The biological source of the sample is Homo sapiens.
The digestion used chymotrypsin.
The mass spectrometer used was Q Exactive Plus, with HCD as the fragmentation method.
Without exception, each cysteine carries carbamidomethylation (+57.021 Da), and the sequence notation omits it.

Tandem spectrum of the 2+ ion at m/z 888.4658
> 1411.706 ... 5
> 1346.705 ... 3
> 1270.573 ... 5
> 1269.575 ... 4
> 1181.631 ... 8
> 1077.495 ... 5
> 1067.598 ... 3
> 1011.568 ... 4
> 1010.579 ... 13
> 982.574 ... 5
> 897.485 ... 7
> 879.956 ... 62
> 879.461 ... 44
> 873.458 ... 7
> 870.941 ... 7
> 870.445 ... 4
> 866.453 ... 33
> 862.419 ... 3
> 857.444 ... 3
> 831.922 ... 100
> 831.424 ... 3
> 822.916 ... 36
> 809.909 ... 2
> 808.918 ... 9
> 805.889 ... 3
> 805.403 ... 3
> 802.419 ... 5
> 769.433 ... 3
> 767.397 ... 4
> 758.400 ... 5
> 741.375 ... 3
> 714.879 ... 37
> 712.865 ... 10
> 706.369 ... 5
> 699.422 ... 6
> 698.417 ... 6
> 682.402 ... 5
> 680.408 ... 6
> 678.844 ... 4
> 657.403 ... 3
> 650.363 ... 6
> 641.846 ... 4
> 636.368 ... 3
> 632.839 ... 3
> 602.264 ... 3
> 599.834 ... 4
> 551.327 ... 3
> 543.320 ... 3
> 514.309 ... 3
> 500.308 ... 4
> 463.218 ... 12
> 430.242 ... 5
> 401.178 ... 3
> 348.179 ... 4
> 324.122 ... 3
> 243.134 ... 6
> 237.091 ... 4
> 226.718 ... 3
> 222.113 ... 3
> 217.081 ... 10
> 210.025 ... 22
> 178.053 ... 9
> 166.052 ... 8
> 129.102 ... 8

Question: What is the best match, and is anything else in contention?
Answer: ATTRIRSQIGNTESEL
Reliability: 99%

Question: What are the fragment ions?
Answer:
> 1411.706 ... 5 b13-NH3
> 1346.705 ... 3 y12
> 1270.573 ... 5 unassigned
> 1269.575 ... 4 unassigned
> 1181.631 ... 8 b11-NH3
> 1077.495 ... 5 y10
> 1067.598 ... 3 b10-NH3
> 1011.568 ... 4 unassigned
> 1010.579 ... 13 b9-NH3
> 982.574 ... 5 unassigned
> 897.485 ... 7 b8-NH3
> 879.956 ... 62 parent-NH3++
> 879.461 ... 44 parent-H2O++
> 873.458 ... 7 unassigned
> 870.941 ... 7 unassigned
> 870.445 ... 4 unassigned
> 866.453 ... 33 unassigned
> 862.419 ... 3 y8
> 857.444 ... 3 unassigned
> 831.922 ... 100 unassigned
> 831.424 ... 3 unassigned
> 822.916 ... 36 b15++
> 809.909 ... 2 unassigned
> 808.918 ... 9 unassigned
> 805.889 ... 3 unassigned
> 805.403 ... 3 unassigned
> 802.419 ... 5 y14++
> 769.433 ... 3 b7-NH3
> 767.397 ... 4 unassigned
> 758.400 ... 5 b14++
> 741.375 ... 3 unassigned
> 714.879 ... 37 b13++
> 712.865 ... 10 unassigned
> 706.369 ... 5 b13-NH3++
> 699.422 ... 6 b6
> 698.417 ... 6 unassigned
> 682.402 ... 5 b6-NH3
> 680.408 ... 6 unassigned
> 678.844 ... 4 unassigned
> 657.403 ... 3 unassigned
> 650.363 ... 6 b12++
> 641.846 ... 4 b12-NH3++
> 636.368 ... 3 unassigned
> 632.839 ... 3 unassigned
> 602.264 ... 3 unassigned
> 599.834 ... 4 b11++
> 551.327 ... 3 unassigned
> 543.320 ... 3 b5
> 514.309 ... 3 b9++
> 500.308 ... 4 unassigned
> 463.218 ... 12 unassigned
> 430.242 ... 5 b4
> 401.178 ... 3 unassigned
> 348.179 ... 4 y3
> 324.122 ... 3 unassigned
> 243.134 ... 6 y2-H2O
> 237.091 ... 4 unassigned
> 226.718 ... 3 unassigned
> 222.113 ... 3 unassigned
> 217.081 ... 10 internal-ES
> 210.025 ... 22 unassigned
> 178.053 ... 9 unassigned
> 166.052 ... 8 unassigned
> 129.102 ... 8 unassigned

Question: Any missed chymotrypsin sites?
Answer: Count: 0.

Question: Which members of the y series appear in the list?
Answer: y3, y8, y10, y12 and y14.

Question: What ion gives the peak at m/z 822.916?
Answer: That peak, m/z 822.916, is b15++: the first 15 residues (ATTRIRSQIGNTESE), charge 2+.

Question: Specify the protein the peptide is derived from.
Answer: Ganglioside-induced differentiation-associated protein 1 (GDAP1, Q8TB36), residues 156 to 171.